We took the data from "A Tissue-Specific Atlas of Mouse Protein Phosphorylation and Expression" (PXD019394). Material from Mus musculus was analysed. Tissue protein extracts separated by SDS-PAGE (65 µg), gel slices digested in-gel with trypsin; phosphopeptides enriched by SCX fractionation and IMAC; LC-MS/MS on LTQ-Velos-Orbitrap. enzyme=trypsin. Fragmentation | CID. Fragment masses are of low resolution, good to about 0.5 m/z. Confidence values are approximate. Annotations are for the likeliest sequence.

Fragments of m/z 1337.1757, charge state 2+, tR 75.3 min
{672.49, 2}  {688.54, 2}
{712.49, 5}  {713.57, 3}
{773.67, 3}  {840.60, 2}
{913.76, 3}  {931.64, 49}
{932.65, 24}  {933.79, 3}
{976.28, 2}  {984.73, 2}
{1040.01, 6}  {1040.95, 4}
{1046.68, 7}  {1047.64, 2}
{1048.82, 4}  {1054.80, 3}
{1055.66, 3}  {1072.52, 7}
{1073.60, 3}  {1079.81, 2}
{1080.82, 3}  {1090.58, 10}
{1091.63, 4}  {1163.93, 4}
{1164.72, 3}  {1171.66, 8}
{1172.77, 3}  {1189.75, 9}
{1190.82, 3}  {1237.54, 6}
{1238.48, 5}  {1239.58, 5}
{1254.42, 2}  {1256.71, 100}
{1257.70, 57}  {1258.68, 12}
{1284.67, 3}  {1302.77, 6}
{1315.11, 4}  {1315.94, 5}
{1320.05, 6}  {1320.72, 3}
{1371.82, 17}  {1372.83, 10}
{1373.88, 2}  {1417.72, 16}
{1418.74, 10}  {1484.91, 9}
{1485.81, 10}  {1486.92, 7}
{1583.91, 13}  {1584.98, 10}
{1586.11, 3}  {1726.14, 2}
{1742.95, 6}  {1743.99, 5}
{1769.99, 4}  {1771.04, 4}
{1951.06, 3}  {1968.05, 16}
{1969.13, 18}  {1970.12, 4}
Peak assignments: 672.49 = y5+, 931.64 = y8+, 1046.68 = y9+, 1256.71 = y11+, 1371.82 = y12+, 1484.91 = y13+, 1583.91 = y14+, 1769.99 = y15+, 1968.05 = y17+, 984.73 = y17++, 1048.82 = y18++, 1090.58 = b9+, 1189.75 = b10+, 1302.77 = b11+, 1417.72 = b12+, 1742.95 = b15+, 1951.06 = y17-NH3+, 688.54 = b6-H2O+, 1072.52 = b9-H2O+, 1171.66 = b10-H2O+, 1284.67 = b11-H2O+, 932.65 = y8+ isotope, 1047.64 = y9+ isotope, 1091.63 = b9+ isotope, 1190.82 = b10+ isotope, 1257.70 = y11+ isotope, 1372.83 = y12+ isotope, 1418.74 = b12+ isotope, 1584.98 = y14+ isotope, 1743.99 = b15+ isotope, 1771.04 = y15+ isotope, 1969.13 = y17+ isotope
ID: TVFTEQPTWVIDPIDGTTNFVHR
Conf.: 99%
Calculated mass: 2672.3235 Da
Mass error: +5.0 ppm
Share of listed intensity explained: 77%
Bond coverage: 10 of 22
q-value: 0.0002
Organism: Mus musculus
Order not shown by the fragments: T1-E5, P7-T8, P13-I14, G16-T18, N19-R23